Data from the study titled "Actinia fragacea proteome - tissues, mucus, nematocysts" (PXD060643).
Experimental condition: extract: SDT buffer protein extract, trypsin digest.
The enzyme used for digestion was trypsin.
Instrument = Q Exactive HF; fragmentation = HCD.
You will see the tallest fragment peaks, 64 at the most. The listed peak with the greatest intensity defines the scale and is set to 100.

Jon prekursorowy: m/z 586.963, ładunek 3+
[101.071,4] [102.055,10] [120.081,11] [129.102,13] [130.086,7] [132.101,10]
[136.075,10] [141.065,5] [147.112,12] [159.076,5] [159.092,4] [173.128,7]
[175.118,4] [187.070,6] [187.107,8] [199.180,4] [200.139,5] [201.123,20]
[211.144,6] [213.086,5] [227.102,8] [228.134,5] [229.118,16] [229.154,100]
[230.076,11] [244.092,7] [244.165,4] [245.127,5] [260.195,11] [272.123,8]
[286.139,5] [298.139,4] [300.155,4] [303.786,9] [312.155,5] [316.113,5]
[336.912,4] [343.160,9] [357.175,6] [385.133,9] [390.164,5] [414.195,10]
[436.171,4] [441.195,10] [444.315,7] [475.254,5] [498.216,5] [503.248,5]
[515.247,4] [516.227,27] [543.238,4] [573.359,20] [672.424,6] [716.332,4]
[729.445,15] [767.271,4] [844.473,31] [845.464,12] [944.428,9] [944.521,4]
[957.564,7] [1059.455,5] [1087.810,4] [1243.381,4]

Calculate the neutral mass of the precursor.
1757.867 Da [(m/z − 1.00728) × 3].

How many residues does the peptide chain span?
17 residues.

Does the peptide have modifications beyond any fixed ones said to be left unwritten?
None to report.

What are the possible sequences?
ADENLGDSLDGVEALIK
Probability correct: 99%
Other possibilities: nothing close

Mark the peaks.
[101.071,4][?] [102.055,10][immonium E] [120.081,11][?] [129.102,13][y1-H2O] [130.086,7][y1-NH3] [132.101,10][?]
[136.075,10][?] [141.065,5][?] [147.112,12][y1] [159.076,5][a2] [159.092,4][?] [173.128,7][?]
[175.118,4][?] [187.070,6][b2] [187.107,8][?] [199.180,4][?] [200.139,5][?] [201.123,20][?]
[211.144,6][?] [213.086,5][?] [227.102,8][?] [228.134,5][?] [229.118,16][?] [229.154,100][?]
[230.076,11][?] [244.092,7][?] [244.165,4][?] [245.127,5][?] [260.195,11][y2] [272.123,8][int DGV]
[286.139,5][int LGD] [298.139,4][?] [300.155,4][int VEA] [303.786,9][?] [312.155,5][?] [316.113,5][b3]
[336.912,4][?] [343.160,9][?] [357.175,6][int ENL] [385.133,9][?] [390.164,5][?] [414.195,10][int ENLG]
[436.171,4][?] [441.195,10][?] [444.315,7][y4] [475.254,5][?] [498.216,5][?] [503.248,5][?]
[515.247,4][a5] [516.227,27][?] [543.238,4][b5] [573.359,20][y5] [672.424,6][y6] [716.332,4][?]
[729.445,15][y7] [767.271,4][?] [844.473,31][y8] [845.464,12][?] [944.428,9][?] [944.521,4][?]
[957.564,7][y9] [1059.455,5][?] [1087.810,4][?] [1243.381,4][?]

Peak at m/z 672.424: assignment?
m/z 672.424 is labelled y6, which refers to the last 6 residues (VEALIK), charge 1+.

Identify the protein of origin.
Spectrin alpha chain, non-erythrocytic 1-like (LOC116308157, A0A6P8J9G7, Actinia tenebrosa), residues 494 to 510.